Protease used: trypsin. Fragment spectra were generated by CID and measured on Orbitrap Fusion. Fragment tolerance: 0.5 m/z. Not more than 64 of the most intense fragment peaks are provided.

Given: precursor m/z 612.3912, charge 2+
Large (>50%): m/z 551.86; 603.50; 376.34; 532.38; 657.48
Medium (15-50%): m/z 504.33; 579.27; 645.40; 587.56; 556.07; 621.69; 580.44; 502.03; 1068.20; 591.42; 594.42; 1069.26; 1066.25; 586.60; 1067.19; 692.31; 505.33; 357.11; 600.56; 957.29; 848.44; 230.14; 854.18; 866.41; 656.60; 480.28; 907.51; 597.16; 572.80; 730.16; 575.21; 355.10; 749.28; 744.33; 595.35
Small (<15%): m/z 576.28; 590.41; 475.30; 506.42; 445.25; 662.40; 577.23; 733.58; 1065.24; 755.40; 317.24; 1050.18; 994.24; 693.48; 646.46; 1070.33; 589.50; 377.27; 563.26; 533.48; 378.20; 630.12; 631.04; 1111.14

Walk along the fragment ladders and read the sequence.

Given a precursor m/z of 612.3912 and a charge of 2+, the neutral mass equals 1222.768 Da.

Reading from the C-terminal end, the y series starts at water plus a proton (19.018):
y1 376.34: +357.32 = K(+229.16)
y2 475.30: +98.96 = V
y3 532.38: +57.08 = G
y4 645.40: +113.02 = L/I
y5 744.33: +98.93 = V
y6 907.51: +163.18 = Y
Taking the last y ion from MH+ leaves 316.27 = S with the terminal +229.16

The b ions, taken from the N-terminus, build up from a proton (1.007):
b1 317.24: +316.23 = S with the terminal +229.16
b2 480.28: +163.04 = Y
b3 579.27: +98.99 = V
b4 692.31: +113.04 = L/I
b5 749.28: +56.97 = G
b6 848.44: +99.16 = V
Last b ion to MH+ minus water: 357.32 = K(+229.16)

The peptide comes out as [TMT6plex]-SYVLGVK[TMT6plex], calculated mass 1222.769 Da. Note that the steps do not separate L from I.

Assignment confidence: 99%
Assigned peaks:
376.34  y1+
475.30  y2+
532.38  y3+
645.40  y4+
744.33  y5+
907.51  y6+
317.24  b1+
480.28  b2+
579.27  b3+
692.31  b4+
749.28  b5+
848.44  b6+
603.50  precursor-H2O++
377.27  y1+ 13C
533.48  y3+ 13C
646.46  y4+ 13C
693.48  b4+ 13C